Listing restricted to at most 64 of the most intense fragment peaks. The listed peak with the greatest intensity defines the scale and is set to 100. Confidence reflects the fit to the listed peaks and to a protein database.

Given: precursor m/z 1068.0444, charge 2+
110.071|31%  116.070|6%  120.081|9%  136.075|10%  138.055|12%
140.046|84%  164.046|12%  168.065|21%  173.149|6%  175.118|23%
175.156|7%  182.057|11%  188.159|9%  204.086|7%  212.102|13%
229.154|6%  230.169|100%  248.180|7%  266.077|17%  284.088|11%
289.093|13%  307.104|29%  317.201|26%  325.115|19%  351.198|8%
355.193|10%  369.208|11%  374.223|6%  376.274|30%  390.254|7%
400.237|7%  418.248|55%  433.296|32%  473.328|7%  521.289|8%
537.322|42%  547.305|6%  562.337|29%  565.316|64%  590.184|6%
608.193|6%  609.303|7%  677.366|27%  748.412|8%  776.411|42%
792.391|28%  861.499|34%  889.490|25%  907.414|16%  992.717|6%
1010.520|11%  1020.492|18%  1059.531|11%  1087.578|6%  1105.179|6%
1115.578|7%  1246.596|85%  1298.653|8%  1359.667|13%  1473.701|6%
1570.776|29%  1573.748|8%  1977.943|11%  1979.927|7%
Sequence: [TMT6plex]-STFPNLPELDDDEGK[TMT6plex]
Conf.: 0.99
Modifications: a TMT 6/10/11-plex tag on the N-terminus and a TMT 6/10/11-plex tag on K15 | Chemical formula: C88[13C]8H149N19[15N]2O33 | Monoisotopic mass: 2134.0836 Da | Mass error: -4.4 ppm | Intensity explained: 62% | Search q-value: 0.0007 | Protein match: Uncharacterized protein (NEMVEDRAFT_v1g167354, A7S7E1) | Organism: Nematostella vectensis | Specificity: one end was not made by the enzyme
Annotated peaks: 376.27 = y_1 +K[TMT6plex] | 433.30 = y_2 +G | 562.34 = y_3 +E | 677.37 = y_4 +D | 792.39 = y_5 +D | 907.41 = y_6 +D | 1020.49 = y_7 +L | 1246.60 = y_9 +PE | 1359.67 = y_10 +L | 1570.78 = y_12 +PN | 317.20 = b_1 +[TMT6plex]-S | 418.25 = b_2 +T | 565.32 = b_3 +F | 776.41 = b_5 +PN | 889.49 = b_6 +L | 1115.58 = b_8 +PE | 1573.75 = b_12 | 400.24 = b_2-H2O | 547.31 = b_3-H2O | 390.25 = a_2 | 537.32 = a_3 | 748.41 = a_5 | 861.50 = a_6 | 1059.53 = prec-NH3++ | 212.10 = internal PN | 120.08 = imm(F) | 230.17 = tag ion

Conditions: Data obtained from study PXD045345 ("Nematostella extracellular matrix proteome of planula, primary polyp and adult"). The specimen is from Nematostella vectensis. The sample: material: decellularized mesoglea (extracellular matrix). Cleaved with trypsin. These spectra were measured on Q Exactive.